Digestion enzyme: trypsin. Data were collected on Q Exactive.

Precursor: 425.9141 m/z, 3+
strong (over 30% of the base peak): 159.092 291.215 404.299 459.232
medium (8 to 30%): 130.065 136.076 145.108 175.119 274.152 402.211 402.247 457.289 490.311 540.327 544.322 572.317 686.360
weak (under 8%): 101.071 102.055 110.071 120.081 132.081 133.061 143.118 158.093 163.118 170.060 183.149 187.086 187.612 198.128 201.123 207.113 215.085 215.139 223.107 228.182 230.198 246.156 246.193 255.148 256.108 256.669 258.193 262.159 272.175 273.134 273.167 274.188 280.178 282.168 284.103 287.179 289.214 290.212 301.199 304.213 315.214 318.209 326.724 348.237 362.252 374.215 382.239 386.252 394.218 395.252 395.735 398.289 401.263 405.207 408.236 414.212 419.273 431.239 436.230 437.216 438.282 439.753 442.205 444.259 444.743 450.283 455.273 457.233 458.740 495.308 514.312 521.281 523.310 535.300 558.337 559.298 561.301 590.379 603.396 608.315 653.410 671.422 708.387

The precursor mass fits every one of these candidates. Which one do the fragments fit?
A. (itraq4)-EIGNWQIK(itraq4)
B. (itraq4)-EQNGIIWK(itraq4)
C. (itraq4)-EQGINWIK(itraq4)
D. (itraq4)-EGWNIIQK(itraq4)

C, sequence (itraq4)-EQGINWIK(itraq4).

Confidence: confident, 99%
Fragment assignments:
291.215 y1
404.299 y2
590.379 y3
274.152 b1
402.211 b2
459.232 b3
572.317 b4
686.360 b5
274.188 y1-17
287.179 y3-17^2
442.205 b3-17
246.156 a1
374.215 a2
431.239 a3
544.322 a4
414.212 internal-INW
101.071 imm Q
102.055 imm E
159.092 imm W
145.108 intact tag